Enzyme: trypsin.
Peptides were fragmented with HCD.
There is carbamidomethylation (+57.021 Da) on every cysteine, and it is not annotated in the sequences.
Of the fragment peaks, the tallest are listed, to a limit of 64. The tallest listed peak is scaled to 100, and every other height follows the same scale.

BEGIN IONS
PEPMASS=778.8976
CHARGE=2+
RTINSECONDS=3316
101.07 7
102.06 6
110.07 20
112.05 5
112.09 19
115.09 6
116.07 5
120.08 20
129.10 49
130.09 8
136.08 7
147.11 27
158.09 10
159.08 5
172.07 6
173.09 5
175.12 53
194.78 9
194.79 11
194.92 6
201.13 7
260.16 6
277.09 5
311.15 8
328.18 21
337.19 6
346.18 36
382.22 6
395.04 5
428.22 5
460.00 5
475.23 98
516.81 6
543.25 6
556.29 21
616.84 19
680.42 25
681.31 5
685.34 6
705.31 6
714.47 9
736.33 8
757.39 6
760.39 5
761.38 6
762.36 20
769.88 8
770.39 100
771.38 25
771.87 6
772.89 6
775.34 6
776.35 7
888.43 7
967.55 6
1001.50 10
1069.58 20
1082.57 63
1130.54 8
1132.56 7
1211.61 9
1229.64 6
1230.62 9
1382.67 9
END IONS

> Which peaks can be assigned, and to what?
175.12 is y1, 346.18 is y3, 475.23 is y4, 775.34 is y7, 888.43 is y8, 1001.50 is y9, 1130.54 is y10, 1229.64 is y11, 172.07 is b2, 328.18 is b3, 556.29 is b5, 967.55 is b9, 1082.57 is b10, 1211.61 is b11, 1382.67 is b13, 158.09 is y1-NH3, 311.15 is b3-NH3, 769.88 is precursor-H2O²⁺, 770.39 is precursor-NH3²⁺, 102.06 is imm E, 112.09 is imm R-NH3

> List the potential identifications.
NGRVEIIANDQ(deam)GNR - secure